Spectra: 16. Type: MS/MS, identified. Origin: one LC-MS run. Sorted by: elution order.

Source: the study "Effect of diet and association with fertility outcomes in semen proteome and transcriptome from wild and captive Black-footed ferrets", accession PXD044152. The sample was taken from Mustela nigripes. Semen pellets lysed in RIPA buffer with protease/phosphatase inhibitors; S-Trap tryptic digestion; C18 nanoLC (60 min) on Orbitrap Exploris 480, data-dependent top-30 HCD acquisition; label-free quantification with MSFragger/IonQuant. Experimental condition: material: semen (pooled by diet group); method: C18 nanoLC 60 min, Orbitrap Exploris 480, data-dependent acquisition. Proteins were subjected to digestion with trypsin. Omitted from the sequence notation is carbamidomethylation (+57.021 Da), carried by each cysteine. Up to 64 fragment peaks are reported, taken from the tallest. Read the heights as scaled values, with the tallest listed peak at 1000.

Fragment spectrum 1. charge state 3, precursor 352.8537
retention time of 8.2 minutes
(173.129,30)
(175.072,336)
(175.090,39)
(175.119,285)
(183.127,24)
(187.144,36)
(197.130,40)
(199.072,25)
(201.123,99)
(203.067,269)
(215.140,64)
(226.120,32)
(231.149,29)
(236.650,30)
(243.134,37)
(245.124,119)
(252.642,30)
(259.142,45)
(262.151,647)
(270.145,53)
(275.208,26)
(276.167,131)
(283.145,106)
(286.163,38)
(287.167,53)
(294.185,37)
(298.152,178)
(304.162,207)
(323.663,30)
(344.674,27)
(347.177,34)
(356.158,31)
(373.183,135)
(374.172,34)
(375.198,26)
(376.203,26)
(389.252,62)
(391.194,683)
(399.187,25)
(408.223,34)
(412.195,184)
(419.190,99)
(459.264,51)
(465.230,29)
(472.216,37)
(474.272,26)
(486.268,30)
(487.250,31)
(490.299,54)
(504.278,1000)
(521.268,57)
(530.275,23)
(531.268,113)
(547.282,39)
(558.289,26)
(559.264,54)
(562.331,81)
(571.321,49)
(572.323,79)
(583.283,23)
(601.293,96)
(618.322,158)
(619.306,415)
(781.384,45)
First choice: KFYAKDER - high, 98%
Intensity explained: 26%
Observed mass: 1055.539 Da
Marked peaks: {"y1": 175.12, "b2-NH3": 259.14, "b2": 276.17, "y2": 304.16, "p-NH3^3": 347.18, "y6^2": 391.19, "y3": 419.19, "y4": 547.28, "y5-NH3": 601.29, "y5": 618.32, "y6": 781.38}

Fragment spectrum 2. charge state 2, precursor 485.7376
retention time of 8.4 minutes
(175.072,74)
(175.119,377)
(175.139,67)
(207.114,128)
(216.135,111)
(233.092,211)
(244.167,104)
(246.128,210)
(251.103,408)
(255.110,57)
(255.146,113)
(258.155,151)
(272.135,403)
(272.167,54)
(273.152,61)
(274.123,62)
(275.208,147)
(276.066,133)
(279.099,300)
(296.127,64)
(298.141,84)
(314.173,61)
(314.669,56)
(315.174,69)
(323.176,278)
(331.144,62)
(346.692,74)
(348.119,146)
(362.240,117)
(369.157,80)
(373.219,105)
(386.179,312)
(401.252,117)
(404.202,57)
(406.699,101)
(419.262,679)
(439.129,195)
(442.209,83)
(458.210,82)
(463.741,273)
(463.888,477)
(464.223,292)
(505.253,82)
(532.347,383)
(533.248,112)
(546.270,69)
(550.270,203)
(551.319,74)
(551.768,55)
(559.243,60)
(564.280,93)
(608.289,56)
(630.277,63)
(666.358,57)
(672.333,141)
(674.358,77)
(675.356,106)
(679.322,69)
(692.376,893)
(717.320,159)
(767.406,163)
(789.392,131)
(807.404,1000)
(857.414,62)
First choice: YDCLGSKK - high, 99%
Intensity explained: 47%
Observed mass: 969.461 Da
Marked peaks: {"internal SK": 216.14, "internal CL-CO": 246.13, "a2": 251.10, "internal CL": 274.12, "y2": 275.21, "internal DC": 276.07, "b2": 279.10, "internal CLG": 331.14, "y6^2": 346.69, "y3": 362.24, "y4-H2O": 401.25, "y7^2": 404.20, "y4": 419.26, "b3": 439.13, "y5": 532.35, "y6-NH3": 675.36, "y6": 692.38, "y7-H2O": 789.39, "y7": 807.40}

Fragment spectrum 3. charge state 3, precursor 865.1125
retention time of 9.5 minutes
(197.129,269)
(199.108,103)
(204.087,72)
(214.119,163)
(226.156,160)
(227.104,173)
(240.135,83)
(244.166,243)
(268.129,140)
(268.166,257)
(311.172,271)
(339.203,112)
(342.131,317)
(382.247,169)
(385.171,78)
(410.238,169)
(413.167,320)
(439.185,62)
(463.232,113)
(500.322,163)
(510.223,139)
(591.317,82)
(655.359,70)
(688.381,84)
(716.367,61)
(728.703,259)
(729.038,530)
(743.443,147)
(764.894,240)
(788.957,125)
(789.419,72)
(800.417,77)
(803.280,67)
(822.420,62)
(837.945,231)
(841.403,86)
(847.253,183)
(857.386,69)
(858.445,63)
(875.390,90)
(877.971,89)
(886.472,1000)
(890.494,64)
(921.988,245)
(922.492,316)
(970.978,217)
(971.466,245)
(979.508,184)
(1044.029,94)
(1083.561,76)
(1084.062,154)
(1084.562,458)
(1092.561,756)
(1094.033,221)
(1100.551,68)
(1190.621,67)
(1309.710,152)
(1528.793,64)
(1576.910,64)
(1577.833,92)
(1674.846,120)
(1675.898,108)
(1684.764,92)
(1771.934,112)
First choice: AAAPVPEDAPPPGNPKPEDKDQKPK - high, 99%
Intensity explained: 69%
Observed mass: 2592.316 Da
Marked peaks: {"internal PV": 197.13, "internal PE-CO": 199.11, "b3": 214.12, "y2-H2O": 226.16, "internal PE": 227.10, "internal AAP": 240.14, "y2": 244.17, "internal APV": 268.17, "b4": 311.17, "internal AAPV": 339.20, "internal PED": 342.13, "a5": 382.25, "b5": 410.24, "internal PEDA": 413.17, "internal PPPGN": 463.23, "y4": 500.32, "internal PEDAP": 510.22, "y11^2": 655.36, "y6": 743.44, "y14^2": 789.42, "y15^2": 837.95, "y16-NH3^2": 877.97, "y16^2": 886.47, "y17^2": 921.99, "y17^2+i": 922.49, "y18-NH3^2": 970.98, "y18^2": 979.51, "y19^2": 1044.03, "y20-H2O^2": 1083.56, "y20-H2O^2+i": 1084.06, "y9": 1084.56, "y20^2": 1092.56, "y22^2": 1190.62, "y11": 1309.71, "y14": 1577.83, "y16": 1771.93}

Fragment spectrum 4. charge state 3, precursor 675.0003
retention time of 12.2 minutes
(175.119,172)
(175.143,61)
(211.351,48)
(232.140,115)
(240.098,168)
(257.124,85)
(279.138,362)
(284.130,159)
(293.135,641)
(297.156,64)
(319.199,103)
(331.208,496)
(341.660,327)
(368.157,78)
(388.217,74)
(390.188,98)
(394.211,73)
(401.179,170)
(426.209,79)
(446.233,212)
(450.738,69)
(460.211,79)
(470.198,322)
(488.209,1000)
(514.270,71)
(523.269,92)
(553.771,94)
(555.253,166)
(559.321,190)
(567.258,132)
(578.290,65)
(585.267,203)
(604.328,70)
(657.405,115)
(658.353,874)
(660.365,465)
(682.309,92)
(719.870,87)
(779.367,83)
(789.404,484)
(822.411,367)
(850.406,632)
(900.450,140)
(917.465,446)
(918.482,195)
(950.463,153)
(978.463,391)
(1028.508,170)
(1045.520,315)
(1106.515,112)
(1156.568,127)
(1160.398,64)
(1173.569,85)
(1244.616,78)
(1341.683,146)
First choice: RDESPPPAQQQETLDVGR - high, 99%
Intensity explained: 79%
Observed mass: 2021.979 Da
Marked peaks: {"y1": 175.12, "y2": 232.14, "internal QQ": 257.12, "b5-H2O^2": 284.13, "b5^2": 293.14, "internal PAQ": 297.16, "y3": 331.21, "b6^2": 341.66, "b7^2": 390.19, "internal PPAQ": 394.21, "b3": 401.18, "y4": 446.23, "a4": 460.21, "b4-H2O": 470.20, "b4": 488.21, "y9-H2O^2": 514.27, "y9^2": 523.27, "b10^2": 553.77, "y5": 559.32, "b5-H2O": 567.26, "y10-H2O^2": 578.29, "b5": 585.27, "y6": 660.37, "b6": 682.31, "y13^2": 719.87, "b7": 779.37, "y7": 789.40, "a8": 822.41, "b8": 850.41, "y8-NH3": 900.45, "y8": 917.47, "a9": 950.46, "b9": 978.46, "y9-NH3": 1028.51, "y9": 1045.52, "b10": 1106.52, "y10-NH3": 1156.57, "y10": 1173.57, "y11": 1244.62, "y12": 1341.68}

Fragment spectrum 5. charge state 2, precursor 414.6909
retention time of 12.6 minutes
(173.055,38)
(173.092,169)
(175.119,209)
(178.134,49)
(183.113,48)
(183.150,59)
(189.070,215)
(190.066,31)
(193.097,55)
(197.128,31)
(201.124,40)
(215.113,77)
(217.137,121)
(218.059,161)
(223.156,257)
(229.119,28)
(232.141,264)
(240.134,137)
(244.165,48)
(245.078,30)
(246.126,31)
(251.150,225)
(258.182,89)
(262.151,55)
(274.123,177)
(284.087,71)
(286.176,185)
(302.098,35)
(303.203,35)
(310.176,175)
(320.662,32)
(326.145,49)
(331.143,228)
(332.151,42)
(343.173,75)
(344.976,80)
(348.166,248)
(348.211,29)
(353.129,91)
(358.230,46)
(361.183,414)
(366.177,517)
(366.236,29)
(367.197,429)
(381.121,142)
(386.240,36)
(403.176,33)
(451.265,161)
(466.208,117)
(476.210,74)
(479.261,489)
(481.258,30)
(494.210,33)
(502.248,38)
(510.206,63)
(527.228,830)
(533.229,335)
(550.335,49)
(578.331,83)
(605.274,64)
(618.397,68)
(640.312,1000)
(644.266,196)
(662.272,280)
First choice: GMLCGYK - fairly high, 95%
Intensity explained: 33%
Observed mass: 827.367 Da
Marked peaks: {"b2": 189.07, "y2": 310.18, "y5^2": 320.66, "internal LCG": 331.14, "y3": 367.20, "internal CGY": 381.12, "internal LCGY": 494.21, "y4-NH3": 510.21, "y4": 527.23, "y5": 640.31}
Apparently also in the isolation window: HIDLVEGDEGR/3 at m/z 413.87, with y1 175.12, y2 232.14, b2 251.15, y3 361.18, b3 366.18, y4 476.21, b4 479.26, y5 533.23, b5 578.33, y6 662.27

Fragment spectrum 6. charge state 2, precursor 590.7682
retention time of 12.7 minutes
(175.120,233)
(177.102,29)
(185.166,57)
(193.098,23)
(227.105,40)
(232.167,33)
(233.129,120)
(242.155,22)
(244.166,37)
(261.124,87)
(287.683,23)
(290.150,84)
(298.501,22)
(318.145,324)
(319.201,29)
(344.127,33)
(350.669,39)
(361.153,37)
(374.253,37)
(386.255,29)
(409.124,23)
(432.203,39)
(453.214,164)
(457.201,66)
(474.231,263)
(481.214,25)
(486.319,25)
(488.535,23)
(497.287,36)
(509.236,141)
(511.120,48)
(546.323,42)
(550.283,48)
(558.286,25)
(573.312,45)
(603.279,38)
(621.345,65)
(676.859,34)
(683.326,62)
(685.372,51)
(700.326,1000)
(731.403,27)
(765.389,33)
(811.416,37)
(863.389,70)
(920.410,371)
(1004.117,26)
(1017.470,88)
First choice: YPGYPEPSDR - high, 99%
Intensity explained: 75%
Observed mass: 1179.522 Da
Marked peaks: {"y1": 175.12, "internal PE": 227.11, "a2": 233.13, "b2": 261.12, "y2": 290.15, "b3": 318.15, "y6^2": 350.67, "y7^2": 432.20, "a4": 453.21, "y4-NH3": 457.20, "y4": 474.23, "b4": 481.21, "y9^2": 509.24, "y5": 603.28, "y6": 700.33, "y7": 863.39, "y8": 920.41, "y9": 1017.47}

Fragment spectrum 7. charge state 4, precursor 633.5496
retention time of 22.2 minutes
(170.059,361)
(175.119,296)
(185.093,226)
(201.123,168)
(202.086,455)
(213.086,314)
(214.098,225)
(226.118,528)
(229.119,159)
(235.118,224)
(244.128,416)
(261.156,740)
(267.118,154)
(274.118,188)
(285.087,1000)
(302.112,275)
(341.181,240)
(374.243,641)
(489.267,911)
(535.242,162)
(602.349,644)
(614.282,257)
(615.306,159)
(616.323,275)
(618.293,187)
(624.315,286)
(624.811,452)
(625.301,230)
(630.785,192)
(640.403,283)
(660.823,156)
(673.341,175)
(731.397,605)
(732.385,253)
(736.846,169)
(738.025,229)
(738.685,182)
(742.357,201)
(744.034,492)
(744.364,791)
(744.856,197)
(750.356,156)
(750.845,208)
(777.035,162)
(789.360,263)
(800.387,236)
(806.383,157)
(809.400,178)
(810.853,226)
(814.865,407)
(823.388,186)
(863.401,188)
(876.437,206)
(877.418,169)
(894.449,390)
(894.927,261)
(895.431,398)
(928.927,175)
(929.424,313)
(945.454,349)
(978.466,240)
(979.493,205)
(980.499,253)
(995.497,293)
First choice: WDPDKTGDKPHMQTYEIDLNK - high, 99%
Intensity explained: 47%
Observed mass: 2530.169 Da
Marked peaks: {"y2-NH3": 244.13, "y2": 261.16, "a2": 274.12, "b2": 302.11, "internal PDK": 341.18, "y3": 374.24, "y4": 489.27, "y5": 602.35, "b11-NH3^2": 630.79, "y17^3": 673.34, "y6": 731.40, "y19^3": 744.03, "y19^3+i": 744.36, "y12^2": 744.86, "y13-NH3^2": 800.39, "b14-NH3^2": 810.85, "y7-H2O": 876.44, "y7-NH3": 877.42, "y7": 894.45, "y15^2": 894.93, "y15^2+i": 895.43, "y16^2": 945.45, "y8-NH3": 978.47, "y8": 995.50}

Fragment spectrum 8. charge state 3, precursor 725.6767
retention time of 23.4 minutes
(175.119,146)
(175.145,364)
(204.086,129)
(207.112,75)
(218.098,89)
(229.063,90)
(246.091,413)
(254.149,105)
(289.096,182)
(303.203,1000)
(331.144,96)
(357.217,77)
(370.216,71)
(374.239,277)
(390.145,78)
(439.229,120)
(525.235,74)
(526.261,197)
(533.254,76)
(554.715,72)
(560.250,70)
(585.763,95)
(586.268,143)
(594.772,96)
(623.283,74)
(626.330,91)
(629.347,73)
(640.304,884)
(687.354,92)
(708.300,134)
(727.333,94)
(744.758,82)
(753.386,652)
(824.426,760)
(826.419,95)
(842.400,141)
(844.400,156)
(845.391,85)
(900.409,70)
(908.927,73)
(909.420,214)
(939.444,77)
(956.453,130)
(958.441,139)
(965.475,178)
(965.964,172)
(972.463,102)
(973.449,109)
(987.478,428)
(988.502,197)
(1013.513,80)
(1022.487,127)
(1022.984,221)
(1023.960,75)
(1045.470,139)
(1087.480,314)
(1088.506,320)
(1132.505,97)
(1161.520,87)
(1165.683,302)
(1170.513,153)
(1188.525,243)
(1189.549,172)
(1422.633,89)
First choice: MNIAREEQDTYAINSYTR - high, 99%
Intensity explained: 50%
Observed mass: 2174.008 Da
Marked peaks: {"y1": 175.12, "a2": 218.10, "b2-NH3": 229.06, "b2": 246.09, "y3": 439.23, "y4": 526.26, "b10-H2O^2": 585.76, "b10^2": 594.77, "y5-NH3": 623.28, "y5": 640.30, "y6": 753.39, "y7": 824.43, "b7": 844.40, "y15-NH3^2": 900.41, "y15^2": 908.93, "y16-H2O^2": 956.45, "y16^2": 965.48, "b8": 972.46, "y8": 987.48, "y17^2": 1022.49, "y17^2+i": 1022.98, "b9": 1087.48, "b10-H2O": 1170.51, "b10": 1188.53, "b12": 1422.63}

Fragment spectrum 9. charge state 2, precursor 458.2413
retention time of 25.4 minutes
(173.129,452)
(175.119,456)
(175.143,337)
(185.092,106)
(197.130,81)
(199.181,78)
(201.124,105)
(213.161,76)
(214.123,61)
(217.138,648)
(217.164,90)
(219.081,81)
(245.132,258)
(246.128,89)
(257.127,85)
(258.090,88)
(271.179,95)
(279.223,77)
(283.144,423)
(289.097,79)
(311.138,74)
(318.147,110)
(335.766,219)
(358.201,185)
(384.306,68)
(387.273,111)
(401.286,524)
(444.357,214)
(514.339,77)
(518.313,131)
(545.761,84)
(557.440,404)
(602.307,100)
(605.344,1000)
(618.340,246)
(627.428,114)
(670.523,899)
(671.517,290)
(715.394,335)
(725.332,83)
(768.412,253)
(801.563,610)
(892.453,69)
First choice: FYSMVIR - high, 99%
Intensity explained: 27%
Observed mass: 914.468 Da
Marked peaks: {"y1": 175.12, "y2-NH3": 271.18, "a2": 283.14, "b2": 311.14, "internal SMV": 318.15, "y3": 387.27, "y4": 518.31, "y5": 605.34, "y6": 768.41}

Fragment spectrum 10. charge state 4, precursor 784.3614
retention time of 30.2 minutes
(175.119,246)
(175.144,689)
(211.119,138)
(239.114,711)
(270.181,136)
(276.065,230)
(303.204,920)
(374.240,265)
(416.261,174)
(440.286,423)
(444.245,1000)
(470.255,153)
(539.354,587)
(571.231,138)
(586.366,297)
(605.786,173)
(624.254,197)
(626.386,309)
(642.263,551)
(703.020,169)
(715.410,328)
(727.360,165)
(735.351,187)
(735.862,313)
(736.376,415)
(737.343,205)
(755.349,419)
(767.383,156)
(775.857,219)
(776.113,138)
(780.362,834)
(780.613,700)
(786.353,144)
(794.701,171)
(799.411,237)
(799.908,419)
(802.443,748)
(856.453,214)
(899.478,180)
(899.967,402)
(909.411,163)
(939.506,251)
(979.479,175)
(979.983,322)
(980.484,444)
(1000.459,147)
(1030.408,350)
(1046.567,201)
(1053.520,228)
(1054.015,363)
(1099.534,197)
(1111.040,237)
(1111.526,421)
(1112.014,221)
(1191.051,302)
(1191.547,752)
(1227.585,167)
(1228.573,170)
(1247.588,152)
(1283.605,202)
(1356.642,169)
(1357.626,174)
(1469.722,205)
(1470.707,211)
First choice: HTATCALCDFCSLKLEQCHSEAVLQR - high, 99%
Intensity explained: 39%
Observed mass: 3133.416 Da
Marked peaks: {"y1": 175.12, "a2": 211.12, "b2": 239.11, "y3": 416.26, "y8^2": 470.26, "b5": 571.23, "y5": 586.37, "y10-NH3^2": 605.79, "b6-H2O": 624.25, "b6": 642.26, "y6": 715.41, "a7": 727.36, "y12^2": 735.35, "b7-H2O": 737.34, "b7": 755.35, "y13^2": 799.41, "y13^2+i": 799.91, "y7": 802.44, "y15^2": 899.48, "y8": 939.51, "y16^2": 979.48, "y16^2+i": 979.98, "y16^2+2i": 980.48, "b9": 1030.41, "y9": 1099.53, "y10": 1227.59, "y11": 1356.64, "y12": 1469.72}

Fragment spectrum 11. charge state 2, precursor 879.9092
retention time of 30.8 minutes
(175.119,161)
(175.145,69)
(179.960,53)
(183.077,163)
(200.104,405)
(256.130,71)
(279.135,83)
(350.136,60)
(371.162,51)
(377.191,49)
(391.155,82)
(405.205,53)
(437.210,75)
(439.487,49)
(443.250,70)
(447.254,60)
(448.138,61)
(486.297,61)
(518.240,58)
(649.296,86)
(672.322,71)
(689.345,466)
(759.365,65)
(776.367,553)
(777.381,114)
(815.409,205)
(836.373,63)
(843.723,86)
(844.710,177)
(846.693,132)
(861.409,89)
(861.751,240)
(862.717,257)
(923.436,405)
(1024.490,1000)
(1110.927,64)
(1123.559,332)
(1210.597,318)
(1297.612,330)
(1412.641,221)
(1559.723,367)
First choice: AQFDSSVTFSPSQMAR - high, 99%
Intensity explained: 67%
Observed mass: 1757.804 Da
Marked peaks: {"y1": 175.12, "b2-NH3": 183.08, "b2": 200.10, "internal FDS": 350.14, "y3": 377.19, "y6-NH3": 672.32, "y6": 689.35, "y7": 776.37, "b8": 836.37, "y8": 923.44, "y9": 1024.49, "y10": 1123.56, "y11": 1210.60, "y12": 1297.61, "y13": 1412.64, "y14": 1559.72}

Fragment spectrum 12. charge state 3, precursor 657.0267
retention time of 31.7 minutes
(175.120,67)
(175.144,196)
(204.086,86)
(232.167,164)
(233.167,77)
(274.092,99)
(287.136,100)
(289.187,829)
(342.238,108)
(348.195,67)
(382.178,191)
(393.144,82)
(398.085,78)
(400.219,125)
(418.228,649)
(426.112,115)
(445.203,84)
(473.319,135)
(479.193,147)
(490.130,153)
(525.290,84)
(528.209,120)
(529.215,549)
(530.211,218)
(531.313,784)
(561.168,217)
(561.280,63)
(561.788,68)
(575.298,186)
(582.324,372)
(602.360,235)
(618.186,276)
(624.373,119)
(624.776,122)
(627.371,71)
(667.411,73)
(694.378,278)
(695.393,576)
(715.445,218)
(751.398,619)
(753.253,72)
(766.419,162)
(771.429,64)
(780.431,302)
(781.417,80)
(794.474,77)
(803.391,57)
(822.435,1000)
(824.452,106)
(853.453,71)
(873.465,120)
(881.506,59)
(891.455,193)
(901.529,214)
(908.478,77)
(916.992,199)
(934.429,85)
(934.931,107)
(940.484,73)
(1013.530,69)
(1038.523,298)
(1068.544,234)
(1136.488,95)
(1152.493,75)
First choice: [+42.0106]-ASRPAVAASSQWLEGIRK - fairly high, 90%
Intensity explained: 16%
Observed mass: 1968.058 Da
Marked peaks: {"b7^2": 348.20, "b9-H2O^2": 418.23, "y4": 473.32, "y5": 602.36, "y6": 715.45, "b8": 766.42, "b9": 853.45, "y7": 901.53, "b10": 940.48, "b11": 1068.54}

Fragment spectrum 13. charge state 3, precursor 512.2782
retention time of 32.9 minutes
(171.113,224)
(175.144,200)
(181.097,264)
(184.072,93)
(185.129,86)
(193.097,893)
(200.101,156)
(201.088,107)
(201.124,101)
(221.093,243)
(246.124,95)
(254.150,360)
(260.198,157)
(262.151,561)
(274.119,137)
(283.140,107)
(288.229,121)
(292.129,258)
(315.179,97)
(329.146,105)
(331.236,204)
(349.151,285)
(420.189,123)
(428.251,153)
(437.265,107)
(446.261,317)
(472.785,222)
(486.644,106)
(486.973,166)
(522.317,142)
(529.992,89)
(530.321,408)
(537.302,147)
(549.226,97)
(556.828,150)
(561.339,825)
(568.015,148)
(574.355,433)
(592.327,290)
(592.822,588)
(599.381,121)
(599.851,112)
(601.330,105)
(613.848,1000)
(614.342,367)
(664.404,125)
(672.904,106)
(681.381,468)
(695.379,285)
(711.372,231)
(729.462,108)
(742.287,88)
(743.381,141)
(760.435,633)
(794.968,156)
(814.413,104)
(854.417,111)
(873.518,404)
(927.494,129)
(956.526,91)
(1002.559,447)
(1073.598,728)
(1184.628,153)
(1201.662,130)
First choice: LGYQAELWKDALK - high, 99%
Intensity explained: 38%
Observed mass: 1533.813 Da
Marked peaks: {"b2": 171.11, "y2": 260.20, "internal QAE": 329.15, "y3": 331.24, "internal GYQ": 349.15, "internal GYQA": 420.19, "y4-H2O": 428.25, "y7^2": 437.27, "y4": 446.26, "y9^2": 537.30, "y5": 574.36, "y10-H2O^2": 592.33, "y10-NH3^2": 592.82, "y10^2": 601.33, "y12^2": 711.37, "y6": 760.44, "y7": 873.52, "y8": 1002.56, "y9": 1073.60, "y10-NH3": 1184.63, "y10": 1201.66}

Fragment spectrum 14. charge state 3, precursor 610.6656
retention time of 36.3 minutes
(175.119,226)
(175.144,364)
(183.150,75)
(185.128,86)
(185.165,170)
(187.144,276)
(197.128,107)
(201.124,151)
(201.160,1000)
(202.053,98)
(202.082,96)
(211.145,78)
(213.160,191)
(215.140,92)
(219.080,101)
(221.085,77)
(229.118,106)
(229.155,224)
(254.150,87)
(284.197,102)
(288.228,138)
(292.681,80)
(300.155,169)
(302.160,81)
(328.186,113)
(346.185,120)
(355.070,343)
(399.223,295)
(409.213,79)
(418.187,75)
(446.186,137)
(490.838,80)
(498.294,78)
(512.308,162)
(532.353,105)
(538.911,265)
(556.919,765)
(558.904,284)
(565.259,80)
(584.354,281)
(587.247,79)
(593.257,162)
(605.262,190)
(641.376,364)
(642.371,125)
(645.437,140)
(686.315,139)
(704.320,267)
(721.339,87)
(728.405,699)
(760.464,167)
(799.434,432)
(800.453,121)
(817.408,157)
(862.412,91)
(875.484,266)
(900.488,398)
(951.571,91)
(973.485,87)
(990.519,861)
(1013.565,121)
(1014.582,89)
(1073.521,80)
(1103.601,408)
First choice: AM[+15.9949]TADVVLLTASGPALQR - high, 99%
Intensity explained: 28%
Observed mass: 1828.975 Da
Marked peaks: {"y1": 175.12, "b2": 219.08, "y5^2": 292.68, "y10-H2O^2": 498.29, "y5": 584.35, "b6-H2O": 587.25, "b6": 605.26, "y6": 641.38, "b7-H2O": 686.32, "b7": 704.32, "y7": 728.41, "y8": 799.43, "b8": 817.41, "y9": 900.49, "y10": 1013.57}

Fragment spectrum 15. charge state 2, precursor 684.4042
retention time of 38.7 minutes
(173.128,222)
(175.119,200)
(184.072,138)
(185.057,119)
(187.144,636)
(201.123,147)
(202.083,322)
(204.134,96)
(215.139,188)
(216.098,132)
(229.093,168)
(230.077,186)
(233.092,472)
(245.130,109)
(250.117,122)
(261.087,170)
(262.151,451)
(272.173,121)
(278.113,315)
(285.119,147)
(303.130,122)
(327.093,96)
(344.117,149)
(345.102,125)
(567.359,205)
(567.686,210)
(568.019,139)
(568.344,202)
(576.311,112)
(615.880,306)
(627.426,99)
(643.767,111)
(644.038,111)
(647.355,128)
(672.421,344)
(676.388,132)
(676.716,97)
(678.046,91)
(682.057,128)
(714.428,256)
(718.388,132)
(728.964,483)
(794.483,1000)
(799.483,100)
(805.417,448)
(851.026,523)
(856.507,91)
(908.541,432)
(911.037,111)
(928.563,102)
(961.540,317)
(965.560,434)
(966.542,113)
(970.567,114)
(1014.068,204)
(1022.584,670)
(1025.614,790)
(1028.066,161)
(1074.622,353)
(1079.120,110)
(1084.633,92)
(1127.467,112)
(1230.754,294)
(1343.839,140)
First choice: TLQPTIFPVVPR - high, 99%
Intensity explained: 17%
Observed mass: 1366.794 Da
Marked peaks: {"y1": 175.12, "a2": 187.14, "b2": 215.14, "y2": 272.17, "y5": 567.36, "y6": 714.43, "y8": 928.56, "y9": 1025.61}

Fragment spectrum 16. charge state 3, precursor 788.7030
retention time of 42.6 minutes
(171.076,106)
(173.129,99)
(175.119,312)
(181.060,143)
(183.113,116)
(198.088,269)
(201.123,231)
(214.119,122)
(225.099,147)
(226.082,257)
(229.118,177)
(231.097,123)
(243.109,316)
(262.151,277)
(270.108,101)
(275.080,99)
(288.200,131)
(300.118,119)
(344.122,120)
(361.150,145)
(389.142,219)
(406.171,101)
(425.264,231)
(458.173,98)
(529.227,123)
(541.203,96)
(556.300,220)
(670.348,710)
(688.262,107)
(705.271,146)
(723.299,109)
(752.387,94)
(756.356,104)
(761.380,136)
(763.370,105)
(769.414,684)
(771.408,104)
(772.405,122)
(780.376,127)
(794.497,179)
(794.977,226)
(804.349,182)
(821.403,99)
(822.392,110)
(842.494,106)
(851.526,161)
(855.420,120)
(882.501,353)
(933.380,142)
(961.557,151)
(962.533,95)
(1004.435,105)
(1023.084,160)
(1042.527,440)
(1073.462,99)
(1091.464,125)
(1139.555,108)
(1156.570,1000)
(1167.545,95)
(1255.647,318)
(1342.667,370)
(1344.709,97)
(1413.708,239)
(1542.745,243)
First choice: QNYSTEVEASVNCLVNMHLR - fairly high, 90%
Intensity explained: 67%
Observed mass: 2363.087 Da
Marked peaks: {"y1": 175.12, "internal EV-CO": 201.12, "internal VN": 214.12, "b2-H2O": 225.10, "b2-NH3": 226.08, "internal EV": 229.12, "internal TE": 231.10, "b2": 243.11, "internal NC": 275.08, "y2": 288.20, "b3-NH3": 389.14, "b3": 406.17, "y3": 425.26, "y4": 556.30, "y5": 670.35, "b6-H2O": 705.27, "b6": 723.30, "y6-NH3": 752.39, "y13-NH3^2": 763.37, "y6": 769.41, "b7-H2O": 804.35, "y14^2": 821.40, "y7": 882.50, "b8-H2O": 933.38, "b9-H2O": 1004.44, "y8": 1042.53, "b10-H2O": 1091.46, "y9-NH3": 1139.56, "y9": 1156.57, "y10": 1255.65, "y11": 1342.67, "y12": 1413.71, "y13": 1542.75}